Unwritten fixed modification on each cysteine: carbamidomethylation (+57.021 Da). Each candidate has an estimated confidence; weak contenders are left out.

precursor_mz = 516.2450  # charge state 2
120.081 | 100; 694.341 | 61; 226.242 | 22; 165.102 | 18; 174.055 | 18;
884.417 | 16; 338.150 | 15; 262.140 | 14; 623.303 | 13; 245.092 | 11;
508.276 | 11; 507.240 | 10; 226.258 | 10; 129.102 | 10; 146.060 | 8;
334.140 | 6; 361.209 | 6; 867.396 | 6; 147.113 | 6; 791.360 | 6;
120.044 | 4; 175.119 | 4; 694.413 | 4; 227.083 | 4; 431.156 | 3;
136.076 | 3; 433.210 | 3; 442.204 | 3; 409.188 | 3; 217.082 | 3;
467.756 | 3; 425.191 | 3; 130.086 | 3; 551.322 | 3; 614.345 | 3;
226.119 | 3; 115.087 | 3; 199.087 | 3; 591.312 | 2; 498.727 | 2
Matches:
#1 FW(kyn)ADFVDK	0.90
PTMs: oxidation to kynurenine on W2; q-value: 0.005; Observed mass: 1030.475 Da
Interpreted peaks: imm F at 120.081 | y6 at 694.341 | y7 at 884.417 | b2 at 338.150 | y2 at 262.140 | y5 at 623.303 | y4 at 508.276 | prec-H2O^2 at 507.240 | y1-H2O at 129.102 | int. ADF at 334.140 | y3 at 361.209 | y7-NH3 at 867.396 | y1 at 147.113 | int. ADFV at 433.210 | b3 at 409.188 | y1-NH3 at 130.086

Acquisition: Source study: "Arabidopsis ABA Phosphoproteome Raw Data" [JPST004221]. Sample organism: Arabidopsis thaliana. The digestion used trypsin. The fragmentation method was HCD, and the measurements were made on Q Exactive.